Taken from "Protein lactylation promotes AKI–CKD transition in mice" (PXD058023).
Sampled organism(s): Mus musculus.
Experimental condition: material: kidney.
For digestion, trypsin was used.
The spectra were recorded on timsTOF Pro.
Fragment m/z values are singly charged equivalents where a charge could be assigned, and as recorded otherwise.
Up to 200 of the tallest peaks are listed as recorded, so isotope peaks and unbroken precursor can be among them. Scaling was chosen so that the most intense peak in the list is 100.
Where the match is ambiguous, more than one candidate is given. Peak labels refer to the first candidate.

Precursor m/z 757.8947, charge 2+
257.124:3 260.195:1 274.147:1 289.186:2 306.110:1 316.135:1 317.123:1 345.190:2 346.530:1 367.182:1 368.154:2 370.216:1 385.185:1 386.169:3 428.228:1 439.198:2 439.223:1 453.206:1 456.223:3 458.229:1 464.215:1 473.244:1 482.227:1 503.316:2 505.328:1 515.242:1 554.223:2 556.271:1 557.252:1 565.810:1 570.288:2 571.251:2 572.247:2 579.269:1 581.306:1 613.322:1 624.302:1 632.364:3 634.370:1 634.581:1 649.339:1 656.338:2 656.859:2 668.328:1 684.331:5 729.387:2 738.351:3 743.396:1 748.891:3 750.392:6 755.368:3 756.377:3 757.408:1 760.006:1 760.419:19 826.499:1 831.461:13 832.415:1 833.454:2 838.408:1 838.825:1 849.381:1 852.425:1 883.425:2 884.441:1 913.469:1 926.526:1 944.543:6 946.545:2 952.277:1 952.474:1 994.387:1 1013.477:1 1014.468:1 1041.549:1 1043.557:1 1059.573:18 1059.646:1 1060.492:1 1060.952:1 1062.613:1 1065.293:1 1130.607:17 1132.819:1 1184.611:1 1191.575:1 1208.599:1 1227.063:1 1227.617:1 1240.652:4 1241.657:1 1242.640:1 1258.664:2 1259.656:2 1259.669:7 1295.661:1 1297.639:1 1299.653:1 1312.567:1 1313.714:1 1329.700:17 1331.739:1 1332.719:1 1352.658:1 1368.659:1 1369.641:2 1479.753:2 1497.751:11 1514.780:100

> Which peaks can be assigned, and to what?
257.12 b3, 289.19 y3, 368.15 b4-NH3, 385.19 b4, 386.17 internal AQAD, 428.23 a5, 439.20 b5-NH3, 456.22 b5, 503.32 y4, 554.22 b6-NH3, 565.81 y10 2+, 571.25 b6, 632.36 y5, 656.34 y12-H2O 2+, 684.33 b7, 729.39 y13 2+, 738.35 b8-NH3, 743.40 y6-NH3, 748.89 precursor-H2O 2+, 755.37 b8, 760.42 y6, 831.46 y7, 883.43 b9, 926.53 y8-H2O, 944.54 y8, 1041.55 y9-H2O, 1059.57 y9, 1130.61 y10, 1208.60 b11-H2O, 1240.65 y11-H2O, 1241.66 y11-H2O 13C, 1258.66 y11, 1297.64 b12, 1329.70 y12, 1368.66 b13, 1514.78 precursor

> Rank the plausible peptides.
1) GQAQADLAQEK(hib)AAK [highly likely]

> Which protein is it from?
Nuclear mitotic apparatus protein 1 (Numa1, E9Q7G0), residues 1001 to 1014.

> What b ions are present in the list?
b3, b4, b5, b6, b7, b8, b9, b12 and b13.

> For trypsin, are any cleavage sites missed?
It has none.

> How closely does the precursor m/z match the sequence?
Using the theoretical m/z of 757.8941, one obtains an error of +0.8 ppm.